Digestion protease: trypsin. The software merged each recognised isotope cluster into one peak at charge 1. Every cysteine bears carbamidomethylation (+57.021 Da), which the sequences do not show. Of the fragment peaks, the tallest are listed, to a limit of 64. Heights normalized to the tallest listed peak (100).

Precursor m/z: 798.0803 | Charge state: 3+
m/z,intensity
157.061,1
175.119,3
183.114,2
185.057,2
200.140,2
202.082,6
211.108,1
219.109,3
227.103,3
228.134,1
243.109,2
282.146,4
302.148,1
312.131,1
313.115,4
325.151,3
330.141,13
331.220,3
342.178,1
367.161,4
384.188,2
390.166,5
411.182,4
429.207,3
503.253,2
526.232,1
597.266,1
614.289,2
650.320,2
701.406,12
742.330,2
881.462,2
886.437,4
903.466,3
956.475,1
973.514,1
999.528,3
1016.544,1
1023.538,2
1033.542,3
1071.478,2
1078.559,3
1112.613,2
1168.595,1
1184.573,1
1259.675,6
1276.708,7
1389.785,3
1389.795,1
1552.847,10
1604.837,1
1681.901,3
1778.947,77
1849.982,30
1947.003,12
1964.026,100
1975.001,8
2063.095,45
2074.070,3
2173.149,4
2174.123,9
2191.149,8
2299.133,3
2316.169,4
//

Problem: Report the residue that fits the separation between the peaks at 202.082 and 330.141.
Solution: For a gap of 128.059, the match is glutamine (Q), with residue mass 128.059.

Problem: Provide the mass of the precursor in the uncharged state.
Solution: It is 2391.219 Da, since (m/z − 1.00728) × 3 gives that value.

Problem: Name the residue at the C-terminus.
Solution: Arginine (R).

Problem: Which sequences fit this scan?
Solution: SNQVNAPEYIFLISDLAGERR
Assignment confidence: confident, 99%

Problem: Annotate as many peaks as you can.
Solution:
175.119 y1
331.220 y2
701.406 y6
903.466 y8
1016.544 y9
1276.708 y11
1389.785 y12
1552.847 y13
1681.901 y14
1778.947 y15
1849.982 y16
1964.026 y17
2063.095 y18
2191.149 y19
202.082 b2
330.141 b3
429.207 b4
614.289 b6
886.437 y8-NH3
999.528 y9-NH3
1112.613 y10-NH3
1259.675 y11-NH3
881.462 y15-NH3++
1947.003 y17-NH3
973.514 y17-H2O++
1023.538 y18-NH3++
2173.149 y19-H2O
2174.123 y19-NH3
185.057 b2-NH3
312.131 b3-H2O
313.115 b3-NH3
597.266 b6-NH3
302.148 a3
200.140 internal QV-CO
227.103 internal PE
228.134 internal QV
243.109 internal NQ
342.178 internal NQV
390.166 internal PEY
503.253 internal PEYI
650.320 internal PEYIF

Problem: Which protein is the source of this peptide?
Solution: SFRICE_003120 (SFRICE_003120, A0A2H1V3M8, Spodoptera frugiperda), residues 970 to 990 (shared; other genes: 2).

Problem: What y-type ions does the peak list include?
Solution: y1, y2, y6, y8, y9, y11, y12, y13, y14, y15, y16, y17, y18 and y19.

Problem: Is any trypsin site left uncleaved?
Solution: 1: after R20.